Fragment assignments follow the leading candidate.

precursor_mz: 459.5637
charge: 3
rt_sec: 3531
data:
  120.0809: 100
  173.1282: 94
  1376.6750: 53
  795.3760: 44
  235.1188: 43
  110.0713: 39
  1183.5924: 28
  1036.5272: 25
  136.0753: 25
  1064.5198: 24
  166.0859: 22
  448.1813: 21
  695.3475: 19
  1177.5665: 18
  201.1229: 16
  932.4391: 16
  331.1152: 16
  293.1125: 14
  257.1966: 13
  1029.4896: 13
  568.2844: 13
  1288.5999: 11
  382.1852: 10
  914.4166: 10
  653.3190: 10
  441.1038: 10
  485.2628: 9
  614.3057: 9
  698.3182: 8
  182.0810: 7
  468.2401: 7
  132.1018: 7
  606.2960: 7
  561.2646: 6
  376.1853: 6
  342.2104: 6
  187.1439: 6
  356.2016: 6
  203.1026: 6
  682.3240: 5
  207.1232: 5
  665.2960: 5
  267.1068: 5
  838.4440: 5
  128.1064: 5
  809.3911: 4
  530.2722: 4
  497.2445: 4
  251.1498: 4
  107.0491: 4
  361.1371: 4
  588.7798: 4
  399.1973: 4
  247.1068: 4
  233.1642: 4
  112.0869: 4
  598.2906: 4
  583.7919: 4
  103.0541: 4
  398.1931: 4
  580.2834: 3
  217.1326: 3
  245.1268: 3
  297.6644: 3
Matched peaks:
112.0869,imm. R-NH3
120.0809,imm. F
166.0859,y1
356.2016,b3
468.2401,b8(2+)
497.2445,internal QRPD
530.2722,internal PREF
568.2844,b5
580.2834,y4-H2O
598.2906,y4
606.2960,b10(2+)
653.3190,y10(2+)
665.2960,b6-NH3
682.3240,b6
695.3475,y5
809.3911,y6
1036.5272,a9
1064.5198,b9
1177.5665,y9
1288.5999,y10-NH3
Candidates:
* AQRPDNPREFF (prob. 99%)
Calculated mass: 1375.6633 Da | Backbone bonds with an ion: 9 of 10 | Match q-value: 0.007 | Measured neutral mass: 1375.669 Da | Residues the ladder does not order: P4-D5

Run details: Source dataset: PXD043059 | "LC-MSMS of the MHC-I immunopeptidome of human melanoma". This one is from Homo sapiens. Conditions of this sample: extract: MHC class I immunoprecipitated peptides. There was no protease digestion in this experiment. Measured on orbitrap.